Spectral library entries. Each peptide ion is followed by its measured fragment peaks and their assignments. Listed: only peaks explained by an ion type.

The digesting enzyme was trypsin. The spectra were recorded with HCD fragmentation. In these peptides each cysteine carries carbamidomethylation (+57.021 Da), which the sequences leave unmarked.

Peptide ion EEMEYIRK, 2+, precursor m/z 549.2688
147.112 ... 127 "y1"
231.096 ... 469 "a2"
259.093 ... 297 "b2"
261.089 ... 219 "int(EM)"
303.214 ... 141 "y2"
416.297 ... 173 "y3"
579.358 ... 966 "y4"
708.399 ... 1000 "y5"
839.436 ... 646 "y6"
Estimated probability: 99%

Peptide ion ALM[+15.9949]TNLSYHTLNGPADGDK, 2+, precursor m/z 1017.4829
147.112 ... 209 "y1"
319.161 ... 546 "y3"
332.166 ... 304 "b3"
415.193 ... 290 "b4-H2O"
659.298 ... 552 "y7"
773.343 ... 505 "y8"
1008.484 ... 422 "precursor-H2O 2+"
1124.529 ... 919 "y11"
1287.616 ... 373 "y12"
1374.627 ... 1000 "y13"
Estimated probability: 99%

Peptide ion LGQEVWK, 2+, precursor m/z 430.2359
143.118 ... 103 "a2"
147.113 ... 217 "y1"
159.092 ... 169 "imm(W)"
171.113 ... 169 "b2"
186.087 ... 163 "int(GQ)"
201.123 ... 49 "int(EV-CO)"
229.118 ... 29 "int(EV)"
240.097 ... 36 "int(QE-H2O)"
258.108 ... 54 "int(QE)"
286.154 ... 61 "int(VW)"
299.170 ... 39 "b3"
315.130 ... 260 "int(GQE)"
315.181 ... 46 "y2-H2O"
316.166 ... 69 "y2-NH3"
333.192 ... 663 "y2"
336.178 ... 79 "y5-H2O 2+"
339.166 ... 45 "int(QEV-H2O)"
357.176 ... 82 "int(QEV)"
414.199 ... 160 "int(GQEV)"
432.260 ... 167 "y3"
543.294 ... 52 "y4-H2O"
561.303 ... 165 "y4"
671.350 ... 59 "y5-H2O"
672.334 ... 141 "y5-NH3"
689.361 ... 155 "y5"
729.353 ... 105 "y6-NH3"
746.382 ... 1000 "y6"
Estimated probability: 99%

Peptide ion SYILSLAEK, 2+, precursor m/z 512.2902
147.112 ... 57 "y1"
173.128 ... 19 "int(LS-CO)"
199.181 ... 48 "int(IL-CO)"
201.087 ... 40 "int(AE)"
201.123 ... 47 "int(LS)"
223.107 ... 1000 "a2"
227.175 ... 20 "int(IL)"
251.102 ... 275 "b2"
258.145 ... 66 "y2-H2O"
272.162 ... 35 "int(SLA)"
276.156 ... 75 "y2"
296.196 ... 66 "int(ILS-H2O)"
314.173 ... 13 "int(LAE)"
314.208 ... 44 "int(ILS)"
347.193 ... 99 "y3"
364.188 ... 33 "b3"
385.244 ... 70 "int(LSLA)"
401.203 ... 45 "int(SLAE)"
460.278 ... 76 "y4"
547.308 ... 245 "y5"
660.392 ... 341 "y6"
773.476 ... 336 "y7"
Estimated probability: 99%